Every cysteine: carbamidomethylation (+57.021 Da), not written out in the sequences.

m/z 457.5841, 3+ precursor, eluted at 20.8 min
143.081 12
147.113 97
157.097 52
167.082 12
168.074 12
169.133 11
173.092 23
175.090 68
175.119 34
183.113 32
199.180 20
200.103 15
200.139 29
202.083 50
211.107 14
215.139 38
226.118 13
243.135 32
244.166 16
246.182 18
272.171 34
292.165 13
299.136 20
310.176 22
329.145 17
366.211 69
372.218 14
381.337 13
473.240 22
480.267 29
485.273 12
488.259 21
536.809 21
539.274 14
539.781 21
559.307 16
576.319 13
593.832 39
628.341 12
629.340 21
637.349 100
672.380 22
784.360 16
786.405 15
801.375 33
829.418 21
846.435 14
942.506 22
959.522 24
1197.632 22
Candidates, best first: {"PSNIIDTTTRPR": 0.99}
Mods: none
Monoisotopic mass: 1369.7314 Da
Error: -0.7 ppm
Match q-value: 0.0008
Peptide ends: one end was not made by the enzyme
Stretches of unproven order: T7-R10
Labelled peaks:
mz,ion
157.097,a2
167.082,b2-H2O
175.119,y1
272.171,y2
299.136,b3
366.211,y6^2+
480.267,y8^2+
536.809,y9^2+
593.832,y10^2+
628.341,y11-H2O^2+
637.349,y11^2+
829.418,y7-NH3
846.435,y7
942.506,y8-NH3
959.522,y8

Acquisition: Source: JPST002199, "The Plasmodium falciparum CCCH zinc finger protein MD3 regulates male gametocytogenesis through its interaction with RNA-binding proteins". Sample details: organism: Plasmodium falciparum. Protease for the digest: trypsin. For these spectra the fragmentation method was HCD.